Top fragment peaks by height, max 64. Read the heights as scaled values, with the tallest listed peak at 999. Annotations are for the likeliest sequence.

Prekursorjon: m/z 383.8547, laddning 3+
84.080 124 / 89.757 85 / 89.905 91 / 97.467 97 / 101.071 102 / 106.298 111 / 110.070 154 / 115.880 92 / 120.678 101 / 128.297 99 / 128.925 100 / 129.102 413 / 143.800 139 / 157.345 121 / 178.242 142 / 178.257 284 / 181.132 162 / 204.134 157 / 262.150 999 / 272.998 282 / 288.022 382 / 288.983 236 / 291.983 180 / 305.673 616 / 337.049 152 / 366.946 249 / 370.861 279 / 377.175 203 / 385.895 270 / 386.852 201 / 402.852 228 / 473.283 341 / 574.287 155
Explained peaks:
262.15  y(2)+ +SR
377.18  y(3)+ +D
574.29  b(5)+
84.08  immonium K-NH3
101.07  immonium Q
Assignment: TKSEQQADSR (90%)
Modified residues: none
Molecular formula: C44H76N16O20
Monoisotopic mass: 1148.5422 Da
Explained intensity: 22%
Neutral mass: 1148.542 Da

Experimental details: Sample conditions: organism: Saccharomyces cerevisiae. The proteins underwent trypsin digestion. Tandem mass spectra were obtained by HCD.